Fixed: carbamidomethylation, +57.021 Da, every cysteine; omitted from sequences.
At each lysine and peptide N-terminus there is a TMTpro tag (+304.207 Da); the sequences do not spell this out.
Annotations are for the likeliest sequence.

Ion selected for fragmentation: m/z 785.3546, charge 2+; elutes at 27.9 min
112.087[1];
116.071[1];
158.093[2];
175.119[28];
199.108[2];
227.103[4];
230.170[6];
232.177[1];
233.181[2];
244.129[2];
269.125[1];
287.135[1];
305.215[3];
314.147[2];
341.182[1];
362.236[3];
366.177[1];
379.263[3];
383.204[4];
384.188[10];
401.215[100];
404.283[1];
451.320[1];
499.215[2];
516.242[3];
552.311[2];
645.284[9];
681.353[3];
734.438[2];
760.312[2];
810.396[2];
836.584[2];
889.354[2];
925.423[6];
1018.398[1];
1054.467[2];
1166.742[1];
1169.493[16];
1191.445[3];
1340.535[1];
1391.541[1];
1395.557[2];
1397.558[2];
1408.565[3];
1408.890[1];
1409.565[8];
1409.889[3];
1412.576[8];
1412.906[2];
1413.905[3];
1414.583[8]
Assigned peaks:
m/z 112.087: Imm-R-NH3
m/z 158.093: y1-NH3
m/z 175.119: y1
m/z 199.108: internal-PE-CO
m/z 227.103: internal-PE
m/z 287.135: y2-NH3
m/z 305.215: whole tag
m/z 362.236: b1
m/z 383.204: y3-H2O
m/z 384.188: y3-NH3
m/z 401.215: y3
m/z 499.215: y4-NH3
m/z 516.242: y4
m/z 552.311: b2
m/z 645.284: y5
m/z 681.353: b3
m/z 760.312: y6
m/z 810.396: b4
m/z 889.354: y7
m/z 925.423: b5
m/z 1018.398: y8
m/z 1054.467: b6
m/z 1169.493: b7
m/z 1191.445: y9-NH3
Top hit: GW[+3.9949]EEDEDPER
Estimated confidence: 90%
Modified residues: oxidation to kynurenine on W2 | Species: Homo sapiens

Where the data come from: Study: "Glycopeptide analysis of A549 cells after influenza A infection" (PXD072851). Conditions of this sample: organism: Homo sapiens; influenza A virus; strain: A549; material: cells; fraction: F13. The protein sample was treated with trypsin for digestion. The method of fragmentation was HCD.